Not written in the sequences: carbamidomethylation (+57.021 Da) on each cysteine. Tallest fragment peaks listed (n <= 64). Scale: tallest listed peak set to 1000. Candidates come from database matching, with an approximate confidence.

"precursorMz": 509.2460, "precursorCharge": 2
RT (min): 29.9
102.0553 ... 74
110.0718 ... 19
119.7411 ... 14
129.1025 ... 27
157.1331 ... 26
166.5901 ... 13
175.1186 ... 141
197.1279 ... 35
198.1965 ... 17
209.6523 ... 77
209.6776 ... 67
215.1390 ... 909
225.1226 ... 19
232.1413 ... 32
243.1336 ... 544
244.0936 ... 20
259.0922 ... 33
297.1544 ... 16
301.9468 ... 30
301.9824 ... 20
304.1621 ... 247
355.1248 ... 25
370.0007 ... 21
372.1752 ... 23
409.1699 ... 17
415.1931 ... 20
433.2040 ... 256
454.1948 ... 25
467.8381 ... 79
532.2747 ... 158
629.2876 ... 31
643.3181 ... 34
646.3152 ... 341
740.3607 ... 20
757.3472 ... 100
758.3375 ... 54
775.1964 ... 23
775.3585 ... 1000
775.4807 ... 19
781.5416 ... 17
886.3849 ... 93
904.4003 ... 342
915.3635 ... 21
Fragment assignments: 175.1186: y1, 304.1621: y2, 433.2040: y3, 532.2747: y4, 646.3152: y5, 775.3585: y6, 904.4003: y7, 243.1336: b2, 372.1752: b3, 415.1931: y3-H2O, 629.2876: y5-NH3, 757.3472: y6-H2O, 758.3375: y6-NH3, 886.3849: y7-H2O, 225.1226: b2-H2O, 215.1390: a2, 244.0936: internal EN, 259.0922: internal EE, 102.0553: E immonium
Plausible peptides:
1. LEENVEER, 99%
Calculated mass: 1016.4775 Da; Share of listed intensity explained: 86%; Backbone bonds with an ion: 7 of 7; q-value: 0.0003; Source protein: Probable protein phosphatase 2C 5 (At1g09160, O80492); Protein positions: 173-180; Protein's organism: Arabidopsis thaliana

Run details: This one is from Arabidopsis thaliana. The protease used was trypsin. Measured on Q Exactive HF (HCD).